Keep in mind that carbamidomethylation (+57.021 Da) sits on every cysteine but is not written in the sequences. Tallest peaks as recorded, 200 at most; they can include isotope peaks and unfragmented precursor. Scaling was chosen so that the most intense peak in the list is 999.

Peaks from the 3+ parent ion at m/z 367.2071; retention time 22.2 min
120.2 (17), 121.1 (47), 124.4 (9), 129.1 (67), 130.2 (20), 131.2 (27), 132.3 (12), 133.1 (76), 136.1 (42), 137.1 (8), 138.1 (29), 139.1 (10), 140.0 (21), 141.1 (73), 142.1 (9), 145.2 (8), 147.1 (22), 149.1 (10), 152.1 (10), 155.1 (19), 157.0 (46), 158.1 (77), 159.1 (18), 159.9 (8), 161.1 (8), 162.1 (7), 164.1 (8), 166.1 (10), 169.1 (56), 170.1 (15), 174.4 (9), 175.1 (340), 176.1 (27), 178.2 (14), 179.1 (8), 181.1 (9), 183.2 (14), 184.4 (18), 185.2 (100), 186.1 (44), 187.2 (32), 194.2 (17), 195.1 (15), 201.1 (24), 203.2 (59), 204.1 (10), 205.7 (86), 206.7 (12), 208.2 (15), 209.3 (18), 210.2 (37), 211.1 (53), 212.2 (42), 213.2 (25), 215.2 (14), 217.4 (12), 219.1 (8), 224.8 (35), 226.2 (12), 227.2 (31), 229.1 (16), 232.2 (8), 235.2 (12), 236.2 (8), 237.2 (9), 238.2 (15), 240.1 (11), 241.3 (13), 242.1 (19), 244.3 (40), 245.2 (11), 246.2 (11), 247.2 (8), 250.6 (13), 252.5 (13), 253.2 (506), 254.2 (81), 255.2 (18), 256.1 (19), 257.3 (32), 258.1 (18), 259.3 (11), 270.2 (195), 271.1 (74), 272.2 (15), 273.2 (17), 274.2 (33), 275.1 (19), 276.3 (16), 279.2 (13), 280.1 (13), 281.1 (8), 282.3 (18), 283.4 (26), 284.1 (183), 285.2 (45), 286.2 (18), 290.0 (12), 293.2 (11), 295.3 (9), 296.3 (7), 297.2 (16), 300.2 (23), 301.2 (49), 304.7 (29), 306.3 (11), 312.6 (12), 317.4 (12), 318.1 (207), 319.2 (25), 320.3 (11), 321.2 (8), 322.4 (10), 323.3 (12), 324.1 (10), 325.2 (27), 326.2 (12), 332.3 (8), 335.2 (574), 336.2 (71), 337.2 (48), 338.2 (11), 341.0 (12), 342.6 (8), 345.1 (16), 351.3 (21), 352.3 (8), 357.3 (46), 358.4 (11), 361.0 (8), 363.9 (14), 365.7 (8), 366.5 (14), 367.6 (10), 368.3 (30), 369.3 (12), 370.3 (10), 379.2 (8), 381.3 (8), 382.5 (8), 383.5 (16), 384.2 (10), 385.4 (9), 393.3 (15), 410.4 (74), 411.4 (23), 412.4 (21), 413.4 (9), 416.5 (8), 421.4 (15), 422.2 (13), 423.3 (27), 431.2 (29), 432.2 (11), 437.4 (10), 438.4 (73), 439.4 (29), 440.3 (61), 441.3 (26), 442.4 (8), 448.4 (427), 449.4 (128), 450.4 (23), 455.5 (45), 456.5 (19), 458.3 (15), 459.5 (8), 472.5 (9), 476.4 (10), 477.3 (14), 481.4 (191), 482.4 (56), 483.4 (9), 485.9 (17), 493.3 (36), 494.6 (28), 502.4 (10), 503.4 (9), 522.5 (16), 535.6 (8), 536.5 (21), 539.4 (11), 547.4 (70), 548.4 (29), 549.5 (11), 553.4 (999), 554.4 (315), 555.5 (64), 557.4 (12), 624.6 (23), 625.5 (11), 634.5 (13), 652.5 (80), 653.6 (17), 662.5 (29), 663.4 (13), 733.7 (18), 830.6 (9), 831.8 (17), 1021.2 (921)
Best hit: IRPAN(+0.98)VICR
P(correct): 0.90
Other possibilities: -
Modifications: deamidation on N5
Molecular formula: C46H82N16O13S
Precursor mass error: +2.4 ppm
Intensity explained: 43%
Bond coverage: 6 of 8
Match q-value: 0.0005
Observed mass: 1098.599 Da
Order not shown by the fragments: I1-R2, P3-A4
Peaks accounted for:
175.1: y1
335.2: y2
448.4: y3
547.4: y4
270.2: b2
438.4: b4
553.4: b5
652.5: b6
253.2: b2-NH3
318.1: y2-NH3 or b6-H2O++
439.4: b4 isotope
449.4: y3 isotope
548.4: y4 isotope
554.4: b5 isotope
653.6: b6 isotope

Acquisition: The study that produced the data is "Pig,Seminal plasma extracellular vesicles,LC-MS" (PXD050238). Species sampled: Sus scrofa domesticus. Sample conditions: strain: Yorkshire; material: seminal plasma extracellular vesicles; extract: ultracentrifugation-isolated vesicles, urea lysis, FASP trypsin digest. Protease for the digest: trypsin. The instrument in this experiment was Orbitrap Fusion; ions were fragmented by HCD. The fragment scans are low resolution (about ±0.5 m/z).